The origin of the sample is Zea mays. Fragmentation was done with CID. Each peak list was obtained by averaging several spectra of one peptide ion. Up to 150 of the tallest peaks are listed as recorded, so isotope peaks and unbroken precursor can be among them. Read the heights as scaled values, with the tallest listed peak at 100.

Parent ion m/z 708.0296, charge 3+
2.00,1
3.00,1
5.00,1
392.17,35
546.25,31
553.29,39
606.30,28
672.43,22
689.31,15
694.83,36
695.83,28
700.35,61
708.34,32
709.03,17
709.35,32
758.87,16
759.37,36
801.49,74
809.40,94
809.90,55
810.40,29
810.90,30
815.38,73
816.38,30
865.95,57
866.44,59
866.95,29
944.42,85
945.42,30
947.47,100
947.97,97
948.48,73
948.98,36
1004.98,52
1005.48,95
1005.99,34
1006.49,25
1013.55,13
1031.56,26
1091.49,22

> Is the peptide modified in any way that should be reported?
No reportable modification.

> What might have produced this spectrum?
LDYLTKPSLFEDFGFTTK [99%]

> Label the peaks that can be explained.
553.29 y5, 700.35 y6, 815.38 y7, 944.42 y8, 1091.49 y9, 546.25 y9²⁺, 694.83 y12²⁺, 758.87 y13²⁺, 809.40 y14²⁺, 865.95 y15²⁺, 947.47 y16²⁺, 1004.98 y17²⁺, 392.17 b3, 606.30 b5, 1031.56 b9, 1013.55 b9-H2O, 689.31 int. PSLFED, 809.90 y14²⁺ M+1, 810.40 y14²⁺ M+2, 810.90 y14²⁺ M+3, 816.38 y7 M+1, 866.44 y15²⁺ M+1, 866.95 y15²⁺ M+2, 945.42 y8 M+1, 947.97 y16²⁺ M+1, 948.48 y16²⁺ M+2, 948.98 y16²⁺ M+3, 1005.48 y17²⁺ M+1, 1005.99 y17²⁺ M+2, 1006.49 y17²⁺ M+3